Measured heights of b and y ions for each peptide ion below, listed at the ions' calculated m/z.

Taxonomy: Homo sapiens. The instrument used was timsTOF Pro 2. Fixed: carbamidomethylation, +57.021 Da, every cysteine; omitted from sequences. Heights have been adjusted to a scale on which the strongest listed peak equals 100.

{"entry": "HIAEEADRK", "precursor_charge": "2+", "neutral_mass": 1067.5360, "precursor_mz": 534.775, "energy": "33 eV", "masses": [818.400, 580.273, 618.321, 931.484, 251.150, 489.278, 747.363], "heights": [100, 97, 71, 62, 52, 43, 38], "annotation": ["y7", "b5", "y5", "y8", "b2", "y4", "y6"]}

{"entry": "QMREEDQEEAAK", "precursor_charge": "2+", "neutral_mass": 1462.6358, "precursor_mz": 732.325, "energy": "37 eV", "masses": [547.272, 917.378, 1046.421, 1246.500, 289.187, 418.230, 674.293, 1048.443, 1175.463, 789.320, 790.358, 1204.544, 1317.538, 675.331], "heights": [100, 99, 78, 71, 55, 55, 50, 50, 46, 41, 41, 40, 28, 24], "annotation": ["y5", "b7", "b8", "b10", "y3", "y4", "b5", "y9", "b9", "b6", "y7", "y10", "b11", "y6"]}

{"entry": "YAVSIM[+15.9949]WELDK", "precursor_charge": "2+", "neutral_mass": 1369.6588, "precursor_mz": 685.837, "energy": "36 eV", "masses": [1037.497, 1207.603, 950.465, 235.108, 334.176, 421.208, 837.381, 1224.561], "heights": [100, 71, 61, 57, 35, 18, 14, 12], "annotation": ["y8", "y10", "y7", "b2", "b3", "b4", "y6", "b10"]}

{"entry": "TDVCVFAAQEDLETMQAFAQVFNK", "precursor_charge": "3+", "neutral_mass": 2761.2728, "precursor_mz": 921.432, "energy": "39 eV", "masses": [706.388, 575.249, 261.156, 476.181, 1183.593, 853.457, 1284.641, 635.351, 408.224, 793.355, 316.150, 864.392, 642.824, 1094.523, 1236.520, 924.494, 507.293, 1413.683, 1052.552, 722.318, 1121.493], "heights": [100, 82, 78, 77, 73, 68, 62, 60, 59, 53, 50, 47, 42, 42, 40, 35, 25, 23, 22, 16, 11], "annotation": ["y6", "b5", "y2", "b4", "y10", "y7", "y11", "y5", "y3", "b7", "b3", "b8", "y11++", "y19++", "b11", "y8", "y4", "y12", "y9", "b6", "b10"]}

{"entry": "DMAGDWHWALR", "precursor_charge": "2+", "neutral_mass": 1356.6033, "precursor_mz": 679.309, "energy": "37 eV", "masses": [490.160, 359.240, 868.458, 682.378, 375.133, 545.319, 983.485, 1040.506, 999.378, 1111.543], "heights": [100, 95, 72, 69, 58, 51, 51, 40, 23, 16], "annotation": ["b5", "y3", "y6", "y5", "b4", "y4", "y7", "y8", "b8", "y9"]}

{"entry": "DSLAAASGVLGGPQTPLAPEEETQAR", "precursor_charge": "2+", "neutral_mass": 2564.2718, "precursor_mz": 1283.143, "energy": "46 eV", "masses": [959.443, 604.305, 999.511, 772.384, 458.225, 942.489, 1566.776, 885.468, 673.315, 1030.480, 1325.670, 1143.564, 1240.617], "heights": [100, 76, 71, 67, 61, 40, 40, 31, 29, 26, 25, 11, 11], "annotation": ["y8", "y5", "b12", "b9", "b5", "b11", "y14", "b10", "b8", "y9", "b15", "y10", "y11"]}

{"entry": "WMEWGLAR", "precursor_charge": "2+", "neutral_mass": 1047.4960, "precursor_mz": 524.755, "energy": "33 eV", "masses": [447.170, 416.262, 731.383, 862.424, 602.341, 359.240], "heights": [100, 90, 73, 64, 36, 18], "annotation": ["b3", "y4", "y6", "y7", "y5", "y3"]}